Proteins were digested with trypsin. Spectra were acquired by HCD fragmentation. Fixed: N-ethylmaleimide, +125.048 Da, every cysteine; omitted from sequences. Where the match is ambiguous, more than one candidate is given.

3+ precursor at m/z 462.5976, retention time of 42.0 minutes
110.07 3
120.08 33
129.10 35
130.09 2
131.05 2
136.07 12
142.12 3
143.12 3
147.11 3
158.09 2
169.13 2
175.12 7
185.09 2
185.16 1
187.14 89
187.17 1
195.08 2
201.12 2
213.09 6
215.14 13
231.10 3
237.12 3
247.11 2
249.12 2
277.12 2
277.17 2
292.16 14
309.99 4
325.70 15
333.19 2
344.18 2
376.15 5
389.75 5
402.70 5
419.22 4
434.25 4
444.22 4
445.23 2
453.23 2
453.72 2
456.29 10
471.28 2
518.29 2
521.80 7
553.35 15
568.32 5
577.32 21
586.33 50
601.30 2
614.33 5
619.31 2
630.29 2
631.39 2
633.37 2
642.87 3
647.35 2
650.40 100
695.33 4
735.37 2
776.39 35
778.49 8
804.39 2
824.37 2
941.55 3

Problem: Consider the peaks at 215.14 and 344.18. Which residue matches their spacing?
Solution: Spacing 129.04 -> glutamate (E), residue mass 129.04.

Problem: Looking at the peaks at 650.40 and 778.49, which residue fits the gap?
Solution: The match is lysine (K): gap 128.09, residue mass 128.09.

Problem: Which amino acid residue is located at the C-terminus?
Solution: R, that is, arginine.

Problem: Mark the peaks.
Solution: 175.12: y1 +R | 456.29: y4 +PLA | 553.35: y5 +P | 277.17: y5++ | 650.40: y6 +P | 325.70: y6++ | 778.49: y7 +K | 389.75: y7++ | 941.55: y8 +Y | 471.28: y8++ | 521.80: y9++ +T | 586.33: y10++ +E | 642.87: y11++ +I | 215.14: b2 +TI | 344.18: b3 +E | 445.23: b4 +T | 158.09: y1-NH3 | 633.37: y6-NH3 | 577.32: y10-H2O++ | 187.14: a2 | 213.09: ET-H2O internal | 231.10: ET internal | 292.16: YK internal | 136.07: imm. Y

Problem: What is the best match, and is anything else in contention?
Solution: TIETYKPPPLAR
Match confidence: very strong, 99%

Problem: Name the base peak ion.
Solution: m/z: 650.40 | Ion: y6 | Description: the last 6 residues (PPPLAR), charge 1+

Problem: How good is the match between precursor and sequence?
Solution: From the calculated m/z, 462.5978, an error of -0.3 ppm follows.